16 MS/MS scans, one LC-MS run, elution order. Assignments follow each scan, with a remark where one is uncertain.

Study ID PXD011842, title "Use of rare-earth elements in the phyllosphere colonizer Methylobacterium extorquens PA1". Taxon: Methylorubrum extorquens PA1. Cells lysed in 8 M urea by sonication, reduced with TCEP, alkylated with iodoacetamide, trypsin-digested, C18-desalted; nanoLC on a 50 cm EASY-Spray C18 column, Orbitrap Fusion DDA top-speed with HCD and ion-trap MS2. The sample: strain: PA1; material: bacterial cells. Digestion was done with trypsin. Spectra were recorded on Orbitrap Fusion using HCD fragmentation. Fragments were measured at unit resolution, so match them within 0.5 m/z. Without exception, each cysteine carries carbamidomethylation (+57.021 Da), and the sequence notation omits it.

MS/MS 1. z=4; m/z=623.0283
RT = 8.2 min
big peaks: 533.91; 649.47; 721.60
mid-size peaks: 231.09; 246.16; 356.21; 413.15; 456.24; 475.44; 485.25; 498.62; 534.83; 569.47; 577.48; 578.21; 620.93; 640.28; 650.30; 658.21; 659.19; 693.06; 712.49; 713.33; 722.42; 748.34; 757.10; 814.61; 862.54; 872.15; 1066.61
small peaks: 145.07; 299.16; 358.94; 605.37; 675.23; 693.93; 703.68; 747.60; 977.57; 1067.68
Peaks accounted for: 569.47 y5; 485.25 y10^2+; 1066.61 y11 +P; 533.91 y11^2+; 577.48 y12^2+ +S; 620.93 y13^2+ +S; 649.47 y14^2+ +G; 693.06 y15^2+ +S; 721.60 y16^2+ +G; 757.10 y17^2+ +A; 814.61 y18^2+ +D; 872.15 y19^2+ +N[+0.9840]; 605.37 y20^3+ +A; 145.07 b2 +SG; 862.54 b10; 299.16 b4-H2O; 413.15 b5-H2O; 246.16 y2 or b3; 658.21 y22^3+ or b8-H2O; 712.49 b17^2+ or y16-H2O^2+; 977.57 b11 or y22-H2O^2+; 1067.68 y11 13C
Assignment: SGTANSTGAN[+0.9840]DAGSGSSPGASGKGHEAR, probability 70% or SGTAN[+0.9840]STGANDAGSGSSPGASGKGHEAR, probability 15%
Precursor neutral mass: 2488.084 Da

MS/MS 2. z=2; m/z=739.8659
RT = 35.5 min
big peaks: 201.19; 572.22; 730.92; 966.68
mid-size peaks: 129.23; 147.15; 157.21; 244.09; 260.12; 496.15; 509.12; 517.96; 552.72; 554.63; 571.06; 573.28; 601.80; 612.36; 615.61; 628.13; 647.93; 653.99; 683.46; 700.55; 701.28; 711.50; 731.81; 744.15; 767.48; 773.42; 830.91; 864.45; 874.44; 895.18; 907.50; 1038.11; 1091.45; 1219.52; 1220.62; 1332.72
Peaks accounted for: 147.15 y1 +K; 260.12 y2 +I; 907.50 y8; 653.99 y11^2+ +RQN[+0.9840]; 711.50 y12^2+ +D; 572.22 b5; 864.45 b7 +YE; 517.96 b9^2+ +GL; 1091.45 b10 +G; 1219.52 b11 +Q; 1332.72 b12 +I; 730.92 prec-H2O^2+; 573.28 b5 13C; 1220.62 b11 13C
Assignment: GDRQN[+0.9840]YEGLGQIK, probability 85% or GDRQ[+0.9840]NYEGLGQIK, probability 10%
Precursor neutral mass: 1477.717 Da | Residues whose order the peaks leave open: R3-N5, Y6-E7, G8-L9

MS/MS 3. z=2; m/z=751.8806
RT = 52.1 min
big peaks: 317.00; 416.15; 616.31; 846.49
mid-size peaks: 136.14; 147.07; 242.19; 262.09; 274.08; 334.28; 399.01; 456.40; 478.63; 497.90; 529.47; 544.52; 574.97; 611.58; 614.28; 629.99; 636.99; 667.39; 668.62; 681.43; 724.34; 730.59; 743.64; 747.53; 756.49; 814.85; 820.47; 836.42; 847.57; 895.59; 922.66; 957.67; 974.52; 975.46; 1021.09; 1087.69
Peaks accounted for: 147.07 y1 +K; 262.09 y2 +D; 616.31 y5 +PKE; 846.49 y7 +VM; 974.52 y8 +Q; 1087.69 y9 +I; 544.52 y9^2+; 317.00 b3 +[+43.0058]-SGE; 416.15 b4 +V; 756.49 b7 +IQV; 847.57 y7 13C; 975.46 y8 13C
Assignment: [+43.0058]-SGEVIQVMPKEDK, probability 85%
Organism: Methylorubrum extorquens | Precursor neutral mass: 1501.747 Da | Residues whose order the peaks leave open: S1-E3, P9-E11

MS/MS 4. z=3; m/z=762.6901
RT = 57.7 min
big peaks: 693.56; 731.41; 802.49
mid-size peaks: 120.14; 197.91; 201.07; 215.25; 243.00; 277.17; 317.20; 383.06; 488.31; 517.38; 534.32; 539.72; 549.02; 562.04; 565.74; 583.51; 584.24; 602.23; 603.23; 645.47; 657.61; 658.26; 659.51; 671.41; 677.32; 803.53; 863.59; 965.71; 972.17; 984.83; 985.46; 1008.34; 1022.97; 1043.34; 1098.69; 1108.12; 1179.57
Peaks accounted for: 317.20 y3 +AAR; 488.31 y5 +GN; 603.23 y6 +N[+0.9840]; 731.41 y8 +GA; 802.49 y9 +A; 1108.12 y21^2+; 645.47 b6; 658.26 b11^2+; 693.56 b12^2+ +A; 985.46 b19^2+; 201.07 b2-H2O; 120.14 imm F; 803.53 y9 13C
Assignment: AFIEALHDECQAVAGAN[+0.9840]GNAAR, probability 85%
Precursor neutral mass: 2285.048 Da | Residues whose order the peaks leave open: F2-L6, H7-Q11, G15-A16, G18-N19, A20-R22

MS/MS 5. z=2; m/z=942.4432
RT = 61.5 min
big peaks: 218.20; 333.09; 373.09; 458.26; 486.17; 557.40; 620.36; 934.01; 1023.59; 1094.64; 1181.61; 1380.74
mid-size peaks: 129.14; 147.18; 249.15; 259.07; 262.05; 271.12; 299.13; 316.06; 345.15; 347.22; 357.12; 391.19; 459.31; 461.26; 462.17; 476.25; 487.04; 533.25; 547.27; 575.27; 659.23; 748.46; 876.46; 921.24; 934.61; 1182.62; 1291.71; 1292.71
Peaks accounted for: 147.18 y1 +K; 218.20 y2 +A; 333.09 y3 +N[+0.9840]; 462.17 y4 +E; 533.25 y5 +A; 620.36 y6 +S; 748.46 y7 +Q; 876.46 y8 +Q; 1023.59 y9 +F; 1094.64 y10 +A; 1181.61 y11 +S; 1380.74 y13 +AQ; 391.19 b4; 575.27 b6 +LA; 129.14 y1-H2O; 1291.71 y12-H2O; 1292.71 y12-NH3; 259.07 b2-H2O; 373.09 b4-H2O; 486.17 b5-H2O; 557.40 b6-H2O; 249.15 a2; 476.25 a5; 547.27 a6; 487.04 b5-H2O 13C; 1182.62 y11 13C
Assignment: EFGGLAQSAFQQSAEN[+0.9840]AK, probability 99%
Precursor neutral mass: 1882.872 Da | Residues whose order the peaks leave open: E1-G4

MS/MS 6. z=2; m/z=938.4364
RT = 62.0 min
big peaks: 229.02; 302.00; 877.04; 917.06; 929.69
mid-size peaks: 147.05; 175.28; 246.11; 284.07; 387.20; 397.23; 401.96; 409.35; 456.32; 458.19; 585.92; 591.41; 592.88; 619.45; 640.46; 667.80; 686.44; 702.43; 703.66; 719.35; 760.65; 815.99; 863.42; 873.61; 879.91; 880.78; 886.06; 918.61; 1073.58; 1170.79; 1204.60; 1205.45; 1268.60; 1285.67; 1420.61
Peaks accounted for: 175.28 y1 +R; 1073.58 y8; 1204.60 y9 +M; 667.80 y10^2+ +E; 1420.61 y11 +S; 760.65 y12^2+ +V; 229.02 b3 +[+43.0058]-GGA; 456.32 b5 +QV; 918.61 y7-H2O; 929.69 prec-H2O^2+; 1205.45 y9 13C
Assignment: [+43.0058]-GGAQVSEMHCNFLINR, probability 85%
Organism: Methylorubrum extorquens | Precursor neutral mass: 1874.858 Da | Residues whose order the peaks leave open: G1-A3, H9-N15

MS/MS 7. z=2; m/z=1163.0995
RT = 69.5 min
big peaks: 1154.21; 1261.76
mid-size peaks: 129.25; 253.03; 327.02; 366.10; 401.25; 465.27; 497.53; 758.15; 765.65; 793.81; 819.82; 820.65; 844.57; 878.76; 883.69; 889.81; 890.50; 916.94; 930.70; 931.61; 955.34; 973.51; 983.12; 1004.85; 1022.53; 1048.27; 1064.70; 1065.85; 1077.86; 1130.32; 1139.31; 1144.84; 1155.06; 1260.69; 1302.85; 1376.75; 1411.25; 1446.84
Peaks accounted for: 930.70 y9; 1260.69 y13; 1446.84 y15 +AD; 844.57 y17^2+ +QL; 253.03 b2 +HD; 366.10 b3 +I; 465.27 b4 +V; 765.65 b7 +TAQ; 878.76 b8 +L; 1064.70 b10 +AD; 1261.76 b13-H2O; 1376.75 b14-H2O
Assignment: HDIVTAQLADGSADAGSIVQLSR selected as M+1, probability 90%
Organism: Methylorubrum extorquens | Precursor neutral mass: 2324.184 Da (M+1 peak) | Residues whose order the peaks leave open: H1-D2, T5-A6, A9-D10, G11-D14, A15-R23

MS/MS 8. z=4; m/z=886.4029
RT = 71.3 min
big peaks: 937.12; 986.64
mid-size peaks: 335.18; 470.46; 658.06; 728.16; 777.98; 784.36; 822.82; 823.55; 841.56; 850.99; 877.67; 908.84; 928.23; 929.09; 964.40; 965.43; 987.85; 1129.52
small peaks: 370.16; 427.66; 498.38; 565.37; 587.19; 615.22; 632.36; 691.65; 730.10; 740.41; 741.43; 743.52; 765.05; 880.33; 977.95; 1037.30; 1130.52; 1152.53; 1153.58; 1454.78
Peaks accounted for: 335.18 y2 +CR; 587.19 y4 +HD; 743.52 y6 +VG; 880.33 y7 +H; 1152.53 y10 +ANS; 850.99 y15^2+; 937.12 y17^2+ +GN[+0.9840]; 986.64 y18^2+ +V; 658.06 y18^3+; 632.36 b6; 1129.52 b13; 565.37 b13^2+; 615.22 b6-NH3; 1454.78 b16-H2O; 1130.52 b13 13C
Assignment: EGVTMNPGTAGGGLETVVGN[+0.9840]GCAFLANSHVGHDCR, probability 75% or EGVTMNPGTAGGGLETVVGNGCAFLAN[+0.9840]SHVGHDCR, probability 10%
Organism: Methylorubrum extorquens | Precursor neutral mass: 3541.582 Da

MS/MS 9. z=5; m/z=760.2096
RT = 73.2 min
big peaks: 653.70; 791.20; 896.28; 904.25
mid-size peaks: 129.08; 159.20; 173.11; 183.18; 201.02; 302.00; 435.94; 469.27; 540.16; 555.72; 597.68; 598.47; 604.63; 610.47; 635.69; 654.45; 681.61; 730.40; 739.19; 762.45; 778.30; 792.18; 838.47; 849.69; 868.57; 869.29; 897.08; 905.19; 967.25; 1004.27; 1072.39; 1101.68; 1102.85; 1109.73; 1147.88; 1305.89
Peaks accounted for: 302.00 y5^2+; 739.19 y6 +H; 838.47 y7 +V; 1109.73 y10 +GTI; 1305.89 y12 +PV; 653.70 y12^2+; 762.45 y14^2+ +SM; 791.20 y15^2+ +G; 896.28 y17^2+ +PI; 967.25 y19^2+ +AA; 1101.68 y22^2+ +PGN[+0.9840]; 201.02 b2 +LS; 598.47 b6; 1004.27 b21^2+; 129.08 y1-H2O; 183.18 b2-H2O; 173.11 a2
Assignment: LSPGDKVIAGESVDVKPGN[+0.9840]AAPIGSMPVGTIVHNVELK, probability 80%
Precursor neutral mass: 3796.012 Da

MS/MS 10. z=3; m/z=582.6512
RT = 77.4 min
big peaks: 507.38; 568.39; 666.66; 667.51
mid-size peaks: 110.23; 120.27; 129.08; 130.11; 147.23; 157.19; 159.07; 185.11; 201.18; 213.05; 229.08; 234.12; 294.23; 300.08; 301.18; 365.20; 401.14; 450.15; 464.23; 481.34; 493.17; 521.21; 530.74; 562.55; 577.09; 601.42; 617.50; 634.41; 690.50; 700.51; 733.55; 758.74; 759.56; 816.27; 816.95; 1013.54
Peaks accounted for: 147.23 y1 +K; 234.12 y2 +S; 365.20 y3 +M; 464.23 y4 +V; 601.42 y5 +H; 700.51 y6 +V; 401.14 y7^2+ +T; 1013.54 y9 +PD; 507.38 y9^2+; 493.17 y13^3+; 530.74 y14^3+ +L; 157.19 b1 +[+43.0058]-L; 521.21 b4 +LNH; 634.41 b5 +I; 733.55 b6 +V; 129.08 a1 or y1-H2O; 110.23 imm H
Assignment: [+43.0058]-LLNHIVPDTVHVMSK, probability 75%
Precursor neutral mass: 1744.932 Da

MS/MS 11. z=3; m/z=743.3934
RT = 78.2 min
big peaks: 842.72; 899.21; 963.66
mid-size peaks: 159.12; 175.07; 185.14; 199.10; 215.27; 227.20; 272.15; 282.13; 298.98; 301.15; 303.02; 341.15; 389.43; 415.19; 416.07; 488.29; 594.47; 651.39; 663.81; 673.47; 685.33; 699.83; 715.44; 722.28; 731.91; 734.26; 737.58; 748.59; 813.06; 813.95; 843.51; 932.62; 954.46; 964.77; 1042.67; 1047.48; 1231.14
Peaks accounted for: 272.15 y2 +PR; 715.44 y6; 813.95 y16^2+; 842.72 y17^2+ +G; 899.21 y18^2+ +I; 963.66 y19^2+ +E; 303.02 b2 +[+43.0058]-MK; 415.19 b3-NH3; 175.07 y1 or b1; 685.33 b20^3+ or y20^3+; 748.59 y15^2+ or b15-H2O^2+; 954.46 y9-NH3 or y19-H2O^2+; 737.58 prec-H2O^3+
Assignment: [+43.0058]-MKEIGMGALLAVAQGSAREPR, probability 20% or MK[+43.0058]EIGMGALLAVAQGSAREPR, probability 15%
Precursor neutral mass: 2227.158 Da

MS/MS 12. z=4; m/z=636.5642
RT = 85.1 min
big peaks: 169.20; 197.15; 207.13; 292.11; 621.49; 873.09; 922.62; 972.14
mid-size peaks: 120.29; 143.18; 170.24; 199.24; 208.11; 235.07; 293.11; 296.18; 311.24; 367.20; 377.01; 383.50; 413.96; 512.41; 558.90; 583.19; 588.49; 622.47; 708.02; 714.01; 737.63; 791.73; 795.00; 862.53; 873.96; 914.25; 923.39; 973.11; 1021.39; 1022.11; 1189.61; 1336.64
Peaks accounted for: 512.41 y4; 583.19 y5 +A; 914.25 y8 +DTD; 1336.64 y11 +FFQ; 737.63 y12^2+ +H; 795.00 y13^2+ +N[+0.9840]; 922.62 y16^2+ +VGV; 972.14 y17^2+ +V; 1021.39 y18^2+ +V; 714.01 y19^3+ +P; 235.07 b2 +SF; 292.11 b3 +G; 207.13 a2; 873.09 y15^2+ or b16^2+; 1189.61 y10 or b12-H2O; 120.29 imm F
Assignment: SFGLPVVVGVN[+0.9840]HFFQDTDAEHAR, probability 95%
Organism: Methylorubrum extorquens | Precursor neutral mass: 2542.228 Da | Residues whose order the peaks leave open: S1-F2, V8-V10, F13-Q15, D16-D18, E20-R23

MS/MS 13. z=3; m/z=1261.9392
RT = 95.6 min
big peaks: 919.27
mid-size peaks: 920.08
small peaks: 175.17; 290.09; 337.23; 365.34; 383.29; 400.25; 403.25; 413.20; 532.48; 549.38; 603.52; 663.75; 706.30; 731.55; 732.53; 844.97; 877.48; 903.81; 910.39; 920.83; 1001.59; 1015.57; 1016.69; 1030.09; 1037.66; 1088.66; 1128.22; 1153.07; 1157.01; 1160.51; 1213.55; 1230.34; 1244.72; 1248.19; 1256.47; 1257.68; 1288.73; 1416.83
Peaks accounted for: 175.17 y1 +R; 290.09 y2 +D; 403.25 y3 +L; 532.48 y4 +E; 603.52 y5 +A; 731.55 y6 +Q; 1088.66 y9 +DEI; 1288.73 y11 +EA; 919.27 y17^2+; 1015.57 b10; 1416.83 b14; 1248.19 b25^2+
Assignment: VTTFGESHGVALGCVVDGCPPGLALEADEIQAELDR selected as M+1, probability 50% or VTTFGESHGVALGCVVDGCPPGLALEAEDIQAELDR selected as M+1, probability 40%
Precursor neutral mass: 3782.796 Da (M+1 peak)

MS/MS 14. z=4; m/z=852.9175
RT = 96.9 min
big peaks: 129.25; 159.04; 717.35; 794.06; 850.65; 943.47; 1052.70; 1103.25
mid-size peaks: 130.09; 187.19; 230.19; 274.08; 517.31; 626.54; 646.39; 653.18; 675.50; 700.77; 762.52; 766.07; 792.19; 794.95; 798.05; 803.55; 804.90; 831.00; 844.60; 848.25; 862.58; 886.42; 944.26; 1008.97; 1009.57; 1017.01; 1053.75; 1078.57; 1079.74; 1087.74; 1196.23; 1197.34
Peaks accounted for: 274.08 y2 +VR; 517.31 y4 +QD; 646.39 y5 +E; 717.35 y6 +A; 700.77 y12^2+; 794.06 y14^2+ +GE; 850.65 y15^2+ +L; 886.42 y16^2+ +A; 943.47 y17^2+ +D; 1008.97 y18^2+ +M; 1052.70 y19^2+ +S; 1103.25 y20^2+ +T; 1196.23 y21^2+ +W; 831.00 y22^3+ +V; 653.18 b11^2+; 1078.57 b29^3+; 187.19 a2; 798.05 y21^3+ or b21^3+; 848.25 prec-H2O^4+; 159.04 imm W
Assignment: ITKPFSDEVWTSMDALGERIDADLAEQDVR selected as M+1, probability 99%
Precursor neutral mass: 3407.641 Da (M+1 peak) | Residues whose order the peaks leave open: I1-E8, G17-E18, R19-L24, Q27-D28

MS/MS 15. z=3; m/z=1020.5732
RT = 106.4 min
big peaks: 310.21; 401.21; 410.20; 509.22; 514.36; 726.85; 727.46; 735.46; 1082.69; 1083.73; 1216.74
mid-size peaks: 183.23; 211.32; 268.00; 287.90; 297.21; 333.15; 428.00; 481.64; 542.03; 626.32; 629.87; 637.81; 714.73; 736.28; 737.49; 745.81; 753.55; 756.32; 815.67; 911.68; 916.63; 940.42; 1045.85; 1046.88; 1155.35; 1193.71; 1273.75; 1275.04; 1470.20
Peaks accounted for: 401.21 y3 +LLR; 514.36 y4 +L; 714.73 y6 +SI; 815.67 y7 +T; 916.63 y8 +T; 1273.75 y12; 735.46 y14^2+ +PV; 297.21 b3 +[+43.0058]-GVP; 410.20 b4 +L; 509.22 b5 +V
Assignment: [+43.0058]-GVPLVPSDKLPIDTDPVTGAQTTSILLLR, probability 40%
Precursor neutral mass: 3058.698 Da

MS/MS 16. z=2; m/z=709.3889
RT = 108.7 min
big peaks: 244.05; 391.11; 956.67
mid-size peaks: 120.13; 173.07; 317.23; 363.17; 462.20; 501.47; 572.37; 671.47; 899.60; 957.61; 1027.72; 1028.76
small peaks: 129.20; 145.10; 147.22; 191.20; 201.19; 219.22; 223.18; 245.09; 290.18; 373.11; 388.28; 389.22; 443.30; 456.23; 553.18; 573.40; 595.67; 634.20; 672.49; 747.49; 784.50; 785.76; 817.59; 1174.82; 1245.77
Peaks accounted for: 147.22 y1 +K; 317.23 y3 +GL; 388.28 y4 +A; 501.47 y5 +L; 572.37 y6 +A; 671.47 y7 +V; 784.50 y8 +I; 899.60 y9 +D; 956.67 y10 +G; 1027.72 y11 +A; 1174.82 y12 +F; 1245.77 y13 +A; 173.07 b1 +[+43.0058]-E; 244.05 b2 +A; 391.11 b3 +F; 462.20 b4 +A; 634.20 b6 +GD; 747.49 b7 +I; 129.20 y1-H2O; 373.11 b3-H2O; 145.10 a1; 363.17 a3; 120.13 imm F; 573.40 y6 13C; 672.49 y7 13C; 957.61 y10 13C; 1028.76 y11 13C
Assignment: [+43.0058]-EAFAGDIVALAGLK, probability 90%
Organism: Methylorubrum extorquens | Precursor neutral mass: 1416.763 Da | Residues whose order the peaks leave open: G12-L13